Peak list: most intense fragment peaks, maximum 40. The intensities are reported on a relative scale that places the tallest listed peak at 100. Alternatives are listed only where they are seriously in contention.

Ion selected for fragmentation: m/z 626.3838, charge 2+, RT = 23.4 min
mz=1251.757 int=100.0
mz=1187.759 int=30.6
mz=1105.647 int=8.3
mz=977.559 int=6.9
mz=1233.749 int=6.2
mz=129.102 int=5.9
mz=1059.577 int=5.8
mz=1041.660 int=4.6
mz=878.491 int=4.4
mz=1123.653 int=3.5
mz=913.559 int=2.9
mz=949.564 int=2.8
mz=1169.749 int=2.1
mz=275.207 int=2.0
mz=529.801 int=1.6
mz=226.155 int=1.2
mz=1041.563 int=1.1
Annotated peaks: 275.21 = y2; 878.49 = b7; 977.56 = b8; 1105.65 = b9; 129.10 = y1-18; 913.56 = b8-64; 1041.66 = b9-64; 949.56 = a8; 1251.76 = precursor
Interpretation: RIYAM(+15.99)KVVKK (confidence 0.90)
Error: -0.2 ppm; Intensity explained: 73%; Bond coverage: 3 of 9; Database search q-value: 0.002; Protein match: Protein kinase C iota type (PRKCI, P41743); Species: Homo sapiens; Precursor neutral mass: 1250.753 Da

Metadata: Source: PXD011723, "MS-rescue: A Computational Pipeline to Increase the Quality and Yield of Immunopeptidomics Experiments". Sample organism: Homo sapiens. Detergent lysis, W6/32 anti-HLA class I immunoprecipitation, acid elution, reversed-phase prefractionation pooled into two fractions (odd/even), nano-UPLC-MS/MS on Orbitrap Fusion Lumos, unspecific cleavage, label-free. The peptides were measured without protease digestion. The peptides were measured on Orbitrap Fusion Lumos.